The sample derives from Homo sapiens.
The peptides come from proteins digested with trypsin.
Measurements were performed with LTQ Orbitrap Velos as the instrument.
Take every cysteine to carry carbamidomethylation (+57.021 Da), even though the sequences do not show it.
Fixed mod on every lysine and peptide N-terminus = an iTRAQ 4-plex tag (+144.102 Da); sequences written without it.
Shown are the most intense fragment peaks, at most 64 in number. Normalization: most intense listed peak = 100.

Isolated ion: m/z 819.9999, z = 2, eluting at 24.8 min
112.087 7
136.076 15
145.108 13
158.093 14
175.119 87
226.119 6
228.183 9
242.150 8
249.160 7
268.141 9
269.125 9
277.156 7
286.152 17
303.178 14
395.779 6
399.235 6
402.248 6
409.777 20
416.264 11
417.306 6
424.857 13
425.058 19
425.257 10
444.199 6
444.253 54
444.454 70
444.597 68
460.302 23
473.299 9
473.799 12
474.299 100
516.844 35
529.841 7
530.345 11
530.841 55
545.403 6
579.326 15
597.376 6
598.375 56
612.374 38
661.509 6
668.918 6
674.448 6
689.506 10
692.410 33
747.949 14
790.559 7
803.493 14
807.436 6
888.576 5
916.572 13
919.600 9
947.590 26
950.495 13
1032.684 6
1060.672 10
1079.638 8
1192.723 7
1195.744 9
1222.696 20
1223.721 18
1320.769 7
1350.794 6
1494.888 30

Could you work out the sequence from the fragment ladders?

The neutral mass is 1637.985 Da for the 2+ precursor at m/z 819.9999.

Starting from water plus a proton (19.018), the y series reads from the C-terminus:
y1 175.119: +156.101 = R
y2 303.178: +128.059 = Q
y3 416.264: +113.086 = L/I
y4 579.326: +163.062 = Y
y5 692.410: +113.084 = L/I
y7 950.495: +258.085 = possibly E + E
y8 1222.696: +272.201 = K(+144.10)
Beyond the last y ion, up to the whole peptide (MH+): 416.30 = K(+144.10) with the terminal +144.10

From a start of one proton (1.007), the b ions read from the N-terminal end:
b1 417.306: +416.299 = K(+144.10) with the terminal +144.10
b2 689.506: +272.200 = K(+144.10)
b4 947.590: +258.084 = possibly E + E
b5 1060.672: +113.082 = L/I

Together the steps give KK{258.084}LYLQR, with each open stretch written as its mass. Any L could be I.

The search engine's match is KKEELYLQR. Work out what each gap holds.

The gap of 258.084 is EE, calculated 258.085.
Its calculated mass is 1637.983 Da, and the precursor gives 1637.985.

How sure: confident
Marked peaks: 175.12 is y1; 303.18 is y2; 416.26 is y3; 579.33 is y4; 692.41 is y5; 950.50 is y7; 1222.70 is y8; 417.31 is b1; 689.51 is b2; 947.59 is b4; 474.30 is b4++; 1060.67 is b5; 530.84 is b5++; 612.37 is b6++; 668.92 is b7++; 158.09 is y1-NH3; 286.15 is y2-NH3; 399.24 is y3-NH3; 661.51 is a2; 790.56 is a3; 919.60 is a4; 1032.68 is a5; 242.15 is LQ internal; 249.16 is LY-CO internal; 277.16 is LY internal; 402.25 is KE internal; 112.09 is R-NH3 immonium; 136.08 is Y immonium